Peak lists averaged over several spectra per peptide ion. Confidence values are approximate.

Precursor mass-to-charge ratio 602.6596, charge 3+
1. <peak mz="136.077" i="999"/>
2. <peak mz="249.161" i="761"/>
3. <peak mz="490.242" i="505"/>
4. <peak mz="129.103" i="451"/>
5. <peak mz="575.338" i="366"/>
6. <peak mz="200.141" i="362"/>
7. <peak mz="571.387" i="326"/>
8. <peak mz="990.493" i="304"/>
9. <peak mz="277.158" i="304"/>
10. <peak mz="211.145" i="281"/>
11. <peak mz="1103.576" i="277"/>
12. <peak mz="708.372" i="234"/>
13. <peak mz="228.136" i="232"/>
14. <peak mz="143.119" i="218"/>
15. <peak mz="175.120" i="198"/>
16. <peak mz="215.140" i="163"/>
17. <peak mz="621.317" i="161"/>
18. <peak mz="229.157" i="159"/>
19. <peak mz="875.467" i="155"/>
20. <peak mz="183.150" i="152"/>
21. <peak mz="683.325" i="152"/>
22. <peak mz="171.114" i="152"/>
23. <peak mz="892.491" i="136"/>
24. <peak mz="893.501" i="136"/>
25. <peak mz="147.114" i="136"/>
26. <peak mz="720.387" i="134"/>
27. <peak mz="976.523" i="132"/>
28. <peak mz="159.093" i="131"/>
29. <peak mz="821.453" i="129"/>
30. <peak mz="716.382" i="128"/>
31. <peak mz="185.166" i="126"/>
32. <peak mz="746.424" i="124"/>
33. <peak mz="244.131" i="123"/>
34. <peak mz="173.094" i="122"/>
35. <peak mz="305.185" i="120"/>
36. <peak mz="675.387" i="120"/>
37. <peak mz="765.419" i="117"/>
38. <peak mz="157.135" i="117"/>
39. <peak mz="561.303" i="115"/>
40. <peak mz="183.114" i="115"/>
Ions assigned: 147.11 = y1, 305.19 = y3, 675.39 = y7, 746.42 = y8, 875.47 = y9, 990.49 = y10, 1103.58 = y11, 765.42 = y15++, 277.16 = b2, 129.10 = y1-H2O, 173.09 = y4-NH3++, 249.16 = a2, 136.08 = Y immonium
Candidates: {"YLVDVILDEAANKGTGK": "99%"}
Mods: none; Molecular formula: C80H132N20O27; Bond coverage: 8 of 16; Taxon: Escherichia coli; Order not shown by the fragments: Y1-L2, V3-I6, A11-G14, T15-G16

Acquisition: The sample was taken from Escherichia coli. Fragmentation type: HCD.